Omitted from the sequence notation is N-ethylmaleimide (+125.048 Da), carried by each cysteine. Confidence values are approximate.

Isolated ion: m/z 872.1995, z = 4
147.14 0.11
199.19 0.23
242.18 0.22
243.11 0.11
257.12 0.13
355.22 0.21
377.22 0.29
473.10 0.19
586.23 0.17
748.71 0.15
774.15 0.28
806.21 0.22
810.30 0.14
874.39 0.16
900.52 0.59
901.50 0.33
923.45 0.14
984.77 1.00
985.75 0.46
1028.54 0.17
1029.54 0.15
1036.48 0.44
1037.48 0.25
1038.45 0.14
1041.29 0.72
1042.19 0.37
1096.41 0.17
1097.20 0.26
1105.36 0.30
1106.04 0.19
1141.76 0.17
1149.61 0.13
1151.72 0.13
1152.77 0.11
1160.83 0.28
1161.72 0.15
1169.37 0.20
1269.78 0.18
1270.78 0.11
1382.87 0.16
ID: ILQMEEEYIQQLCEDIIQLKPDVVITEK
Assignment confidence: 0.99
Formula: C155H253N35O51S2
Explained intensity: 60%
Species: Homo sapiens
Measured neutral mass: 3484.769 Da
Interpreted peaks: 147.14 y1, 199.19 a2, 355.22 b3, 377.22 y3, 748.71 y13^2, 806.21 y14^2, 900.52 y8, 901.50 y8 isotope, 984.77 y16^2, 1028.54 y9, 1036.48 b8, 1037.48 b8 isotope, 1041.29 y17^2, 1105.36 y18^2, 1141.76 y10, 1149.61 b9, 1169.37 y19^2, 1269.78 y11, 1270.78 y11 isotope, 1382.87 y12

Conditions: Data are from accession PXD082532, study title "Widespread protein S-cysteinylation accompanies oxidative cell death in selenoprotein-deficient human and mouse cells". The study covers Homo sapiens and Mus musculus. Recorded for this sample: extract: in-gel tryptic digest. Digestion enzyme: trypsin. Instrument: Orbitrap Fusion Lumos (fragmentation by HCD). Fragment m/z values are accurate only to about 0.5.